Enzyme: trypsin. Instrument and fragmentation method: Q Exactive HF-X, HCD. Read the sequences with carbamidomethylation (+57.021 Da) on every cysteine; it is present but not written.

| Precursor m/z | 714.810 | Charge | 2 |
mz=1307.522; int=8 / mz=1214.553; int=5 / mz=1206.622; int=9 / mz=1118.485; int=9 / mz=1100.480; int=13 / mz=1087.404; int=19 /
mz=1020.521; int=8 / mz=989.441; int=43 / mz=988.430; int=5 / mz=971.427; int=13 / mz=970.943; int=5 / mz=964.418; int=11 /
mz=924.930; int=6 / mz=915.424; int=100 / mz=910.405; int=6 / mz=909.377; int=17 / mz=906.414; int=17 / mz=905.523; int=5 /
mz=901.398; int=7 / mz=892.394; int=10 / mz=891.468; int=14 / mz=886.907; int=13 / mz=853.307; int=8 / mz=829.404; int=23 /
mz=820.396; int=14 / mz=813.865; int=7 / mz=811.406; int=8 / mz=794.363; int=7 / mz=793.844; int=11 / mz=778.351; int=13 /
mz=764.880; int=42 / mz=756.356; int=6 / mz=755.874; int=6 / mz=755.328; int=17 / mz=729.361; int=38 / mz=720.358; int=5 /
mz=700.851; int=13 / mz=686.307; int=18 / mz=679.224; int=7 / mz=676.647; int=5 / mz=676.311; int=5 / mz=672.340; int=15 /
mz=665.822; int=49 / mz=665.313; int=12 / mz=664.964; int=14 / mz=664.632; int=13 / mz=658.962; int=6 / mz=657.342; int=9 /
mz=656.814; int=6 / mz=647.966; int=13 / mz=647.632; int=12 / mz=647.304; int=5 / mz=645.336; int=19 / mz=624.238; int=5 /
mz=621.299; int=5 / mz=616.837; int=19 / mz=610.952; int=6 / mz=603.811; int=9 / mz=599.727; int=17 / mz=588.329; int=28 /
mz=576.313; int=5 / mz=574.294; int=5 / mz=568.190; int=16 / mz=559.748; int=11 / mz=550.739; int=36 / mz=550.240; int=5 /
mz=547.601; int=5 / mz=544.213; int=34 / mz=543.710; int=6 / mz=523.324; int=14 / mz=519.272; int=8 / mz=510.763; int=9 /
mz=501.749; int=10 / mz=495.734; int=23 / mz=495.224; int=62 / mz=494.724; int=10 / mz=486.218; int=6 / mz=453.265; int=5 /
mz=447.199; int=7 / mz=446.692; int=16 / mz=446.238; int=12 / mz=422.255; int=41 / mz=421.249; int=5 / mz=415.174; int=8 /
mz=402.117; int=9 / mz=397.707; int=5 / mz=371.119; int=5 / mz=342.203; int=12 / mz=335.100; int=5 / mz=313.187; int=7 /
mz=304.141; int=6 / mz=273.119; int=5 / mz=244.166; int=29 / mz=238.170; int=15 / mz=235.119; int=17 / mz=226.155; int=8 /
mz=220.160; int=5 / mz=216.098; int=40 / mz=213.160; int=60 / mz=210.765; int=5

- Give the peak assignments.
  238.17: y2 +SK[+4.0251]
422.26: y4 +PS
686.31: y6 +PS[+79.9663]
853.31: y7 +S[+79.9663]
544.21: y9^2 +PH
213.16: b2 +LV
342.20: b3 +E
576.31: b5 +PH
220.16: y2-H2O
588.33: y6-H3PO4
755.33: y7-H3PO4
892.39: y8-H3PO4
989.44: y9-H3PO4
495.22: y9-H3PO4^2
1118.49: y10-H3PO4
559.75: y10-H3PO4^2
599.73: y10-H2O^2
421.25: b4-H2O
645.34: b6-H3PO4
543.71: b9-H2O^2
665.82: p-H3PO4^2
402.12: int PHS[+79.9663]

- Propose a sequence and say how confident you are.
  LVEPHS[+79.9663]PS[+79.9663]PSSK[+4.0251], secure, 99%

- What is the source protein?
  Zinc finger protein 609 (ZNF609, O15014), residues 571 to 582.

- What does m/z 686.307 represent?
  That's y6 at m/z 686.307, in other words the last 6 residues (PSPSSK), charge 1+.